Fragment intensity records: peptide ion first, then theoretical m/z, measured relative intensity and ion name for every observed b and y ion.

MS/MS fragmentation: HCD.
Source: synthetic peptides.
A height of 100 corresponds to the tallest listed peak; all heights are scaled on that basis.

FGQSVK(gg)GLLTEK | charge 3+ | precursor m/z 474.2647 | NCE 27
147.113 : 12 <y1>,
205.097 : 14 <b2>,
245.647 : 2 <y4(2+)>,
276.155 : 9 <y2>,
302.189 : 2 <y5(2+)>,
333.156 : 18 <b3>,
377.203 : 34 <y3>,
381.201 : 4 <b6(2+)>,
420.188 : 11 <b4>,
451.769 : 54 <y7(2+)>,
490.287 : 46 <y4>,
501.303 : 8 <y8(2+)>,
519.256 : 11 <b5>,
544.819 : 15 <y9(2+)>,
603.371 : 14 <y5>,
608.848 : 13 <y10(2+)>,
637.359 : 26 <y11(2+)>,
660.393 : 100 <y6>,
761.394 : 3 <b6>,
818.416 : 3 <b7>,
902.531 : 15 <y7>,
931.500 : 4 <b8>,
1001.599 : 2 <y8>,
1088.631 : 6 <y9>

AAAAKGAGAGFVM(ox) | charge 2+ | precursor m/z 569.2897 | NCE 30
143.081 : 9 <b2>,
166.053 : 100 <y1>,
214.119 : 10 <b3>,
265.122 : 51 <y2>,
285.156 : 9 <b4>,
412.190 : 4 <y3>,
413.251 : 2 <b5>,
437.233 : 2 <b11(2+)>,
469.212 : 4 <y4>,
470.272 : 3 <b6>,
541.309 : 8 <b7>,
597.270 : 5 <y6>,
598.331 : 2 <b8>,
669.368 : 6 <b9>,
725.329 : 2 <y8>,
726.389 : 18 <b10>,
853.424 : 4 <y9>,
873.458 : 39 <b11>,
924.461 : 4 <y10>,
972.526 : 22 <b12>,
995.498 : 6 <y11>

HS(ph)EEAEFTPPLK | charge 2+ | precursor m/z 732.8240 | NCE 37
147.113 : 19 <y1>,
260.197 : 7 <y2>,
305.065 : 11 <b2>,
357.250 : 40 <y3>,
434.107 : 2 <b3>,
454.302 : 100 <y4>,
555.350 : 7 <y5>,
563.150 : 7 <b4>,
634.187 : 6 <b5>,
702.419 : 2 <y6>,
763.229 : 18 <b6>,
902.498 : 2 <y8>,
910.298 : 5 <b7>,
1011.346 : 3 <b8>,
1031.541 : 2 <y9>,
1160.583 : 2 <y10>

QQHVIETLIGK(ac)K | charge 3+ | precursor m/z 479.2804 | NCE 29
147.113 : 14 <y1>,
244.166 : 10 <y4(2+)>,
247.130 : 2 <b4(2+)>,
257.124 : 1 <b2>,
300.708 : 3 <y5(2+)>,
303.672 : 3 <b5(2+)>,
317.218 : 15 <y2>,
368.193 : 7 <b6(2+)>,
374.240 : 82 <y3>,
394.183 : 13 <b3>,
418.717 : 6 <b7(2+)>,
487.324 : 100 <y4>,
493.252 : 19 <b4>,
600.408 : 25 <y5>,
606.336 : 10 <b5>,
645.364 : 1 <b11(2+)>,
701.456 : 23 <y6>,
735.378 : 8 <b6>,
830.498 : 17 <y7>,
836.426 : 15 <b7>,
943.582 : 2 <y8>,
949.510 : 5 <b8>

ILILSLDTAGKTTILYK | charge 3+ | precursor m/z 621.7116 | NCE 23
227.175 : 35 <b2>,
340.259 : 10 <b3>,
453.344 : 2 <b4>,
548.324 : 1 <y10(2+)>,
605.838 : 2 <y11(2+)>,
662.380 : 4 <y12(2+)>,
705.896 : 25 <y13(2+)>,
762.438 : 42 <y14(2+)>,
818.980 : 100 <y15(2+)>,
875.522 : 12 <y16(2+)>

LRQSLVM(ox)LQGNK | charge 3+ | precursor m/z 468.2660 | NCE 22
147.113 : 4 <y1>,
223.622 : 2 <y4(2+)>,
243.145 : 4 <b4(2+)>,
261.156 : 3 <y2>,
270.192 : 3 <b2>,
280.164 : 7 <y5(2+)>,
299.687 : 19 <b5(2+)>,
318.177 : 26 <y3>,
349.221 : 23 <b6(2+)>,
353.681 : 27 <y6(2+)>,
398.251 : 3 <b3>,
403.215 : 25 <y7(2+)>,
422.739 : 41 <b7(2+)>,
446.236 : 30 <y4>,
479.281 : 9 <b8(2+)>,
485.283 : 19 <b4>,
543.310 : 6 <b9(2+)>,
559.320 : 67 <y5>,
571.821 : 3 <b10(2+)>,
598.367 : 100 <b5>,
628.843 : 1 <b11(2+)>,
645.353 : 2 <y11(2+)>,
697.436 : 43 <b6>,
706.355 : 90 <y6>,
805.424 : 19 <y7>,
844.471 : 14 <b7>,
957.555 : 3 <b8>

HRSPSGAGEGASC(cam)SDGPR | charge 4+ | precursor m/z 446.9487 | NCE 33
175.119 : 7 <y1>,
272.172 : 5 <y2>,
283.146 : 3 <b5(2+)>,
294.167 : 6 <b2>,
311.656 : 2 <b6(2+)>,
329.193 : 66 <y3>,
346.145 : 6 <y6(2+)>,
347.175 : 10 <b7(2+)>,
365.504 : 4 <b12(3+)>,
375.686 : 24 <b8(2+)>,
381.199 : 3 <b3>,
389.661 : 2 <y7(2+)>,
440.207 : 30 <b9(2+)>,
444.220 : 18 <y4>,
468.718 : 100 <b10(2+)>,
504.236 : 29 <b11(2+)>,
531.252 : 49 <y5>,
547.752 : 7 <b12(2+)>,
622.306 : 5 <b6>,
691.283 : 18 <y6>,
693.343 : 10 <b7>,
750.364 : 7 <b8>,
778.315 : 11 <y7>,
879.407 : 2 <b9>,
936.428 : 6 <b10>,
1007.465 : 1 <b11>

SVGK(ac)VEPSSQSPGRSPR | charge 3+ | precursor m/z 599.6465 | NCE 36
175.119 : 2 <y1>,
187.108 : 12 <b2>,
244.129 : 1 <b3>,
272.172 : 3 <y2>,
335.193 : 1 <y6(2+)>,
359.204 : 3 <y3>,
378.709 : 1 <y7(2+)>,
414.235 : 6 <b4>,
486.254 : 3 <y9(2+)>,
529.771 : 3 <y10(2+)>,
578.297 : 100 <y11(2+)>,
642.818 : 51 <y12(2+)>,
669.379 : 2 <y6>,
692.352 : 80 <y13(2+)>,
739.398 : 5 <b7>,
756.411 : 2 <y7>,
777.405 : 8 <y14(2+)>,
805.916 : 61 <y15(2+)>,
1041.521 : 2 <b10>,
1155.587 : 3 <y11>

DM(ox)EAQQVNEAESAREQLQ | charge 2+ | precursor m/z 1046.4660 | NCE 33
147.076 : 30 <y1>,
260.160 : 17 <y2>,
263.070 : 86 <b2>,
392.112 : 100 <b3>,
463.149 : 69 <b4>,
591.208 : 30 <b5>,
673.363 : 30 <y5>,
719.266 : 23 <b6>,
744.400 : 21 <y6>,
818.335 : 14 <b7>,
831.432 : 55 <y7>,
960.474 : 33 <y8>,
1031.512 : 44 <y9>,
1061.420 : 3 <b9>,
1160.554 : 17 <y10>,
1274.597 : 64 <y11>,
1373.666 : 30 <y12>,
1501.724 : 9 <y13>,
1629.783 : 4 <y14>

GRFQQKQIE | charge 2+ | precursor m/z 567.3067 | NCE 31
148.060 : 21 <y1>,
214.130 : 6 <b2>,
261.145 : 22 <y2>,
361.198 : 6 <b3>,
373.209 : 12 <b6(2+)>,
389.203 : 4 <y3>,
437.238 : 99 <b7(2+)>,
489.257 : 23 <b4>,
493.780 : 44 <b8(2+)>,
517.298 : 7 <y4>,
617.315 : 46 <b5>,
745.410 : 100 <b6>,
873.469 : 39 <b7>

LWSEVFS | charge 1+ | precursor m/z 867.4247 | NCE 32
253.118 : 26 <y2>,
300.171 : 100 <b2>,
352.187 : 5 <y3>,
387.203 : 35 <b3>,
516.245 : 38 <b4>,
615.314 : 21 <b5>,
762.382 : 6 <b6>